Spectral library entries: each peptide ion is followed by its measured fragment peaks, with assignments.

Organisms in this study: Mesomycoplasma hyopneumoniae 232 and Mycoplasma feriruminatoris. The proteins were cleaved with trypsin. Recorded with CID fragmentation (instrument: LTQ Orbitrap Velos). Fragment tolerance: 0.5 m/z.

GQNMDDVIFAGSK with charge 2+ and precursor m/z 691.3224
266.1 / 34
283.1 / 82 [b3-17]
291.1 / 201 [y3]
300.1 / 95 [b3]
321.2 / 32
338.2 / 71
355.1 / 154
361.2 / 35
362.2 / 263 [y4]
363.1 / 39 [y4 iso1]
396.0 / 67
397.0 / 31
414.2 / 36 [b4-17]
431.2 / 134 [b4]
491.3 / 32 [y5-18]
509.2 / 999 [y5]
510.2 / 202 [y5 iso1]
511.2 / 52
529.1 / 65 [b5-17]
530.2 / 44
546.2 / 77 [b5]
547.3 / 35 [b5 iso1]
560.9 / 34
575.3 / 41
576.3 / 33
581.4 / 40
584.5 / 42
589.9 / 76
598.9 / 187 [y11^2]
604.2 / 34
609.1 / 47
610.1 / 36
622.3 / 834 [y6]
623.3 / 263 [y6 iso1]
624.2 / 40
626.3 / 86
627.2 / 45
633.7 / 42
641.9 / 67
643.5 / 75
644.3 / 96
645.3 / 31
646.5 / 54
648.5 / 60
649.5 / 56
654.3 / 65
655.4 / 65
656.4 / 48
658.2 / 54
659.1 / 41
661.1 / 119 [b6]
662.4 / 52
665.1 / 51
721.4 / 257 [y7]
722.4 / 85 [y7 iso1]
725.3 / 61
726.4 / 68
737.7 / 38
739.5 / 42
742.3 / 94
743.3 / 168 [b7-17]
744.3 / 47 [b7-17 iso1]
756.5 / 49
760.4 / 266
761.3 / 65
781.0 / 72
828.5 / 39
829.5 / 33
836.4 / 463 [y8]
837.5 / 166 [y8 iso1]
838.4 / 76
839.3 / 79
844.1 / 76
845.6 / 248
855.2 / 45
856.3 / 153 [b8-17]
857.3 / 48 [b8-17 iso1]
873.3 / 214 [b8]
874.5 / 64 [b8 iso1]
895.1 / 157
930.7 / 365
931.6 / 53
933.5 / 44 [y9-18]
950.4 / 45
951.4 / 986 [y9]
952.4 / 290 [y9 iso1]
985.5 / 32
1003.4 / 48 [b9-17]
1004.4 / 37 [b9-17 iso1]
1020.4 / 124 [b9]
1021.5 / 43 [b9 iso1]
1074.5 / 93 [b10-17]
1082.5 / 349 [y10]
1083.6 / 172 [y10 iso1]
1091.5 / 149 [b10]
1092.5 / 46 [b10 iso1]
1178.6 / 33
1179.6 / 69
1196.5 / 726 [y11]
1197.5 / 470 [y11 iso1]
How sure: 99%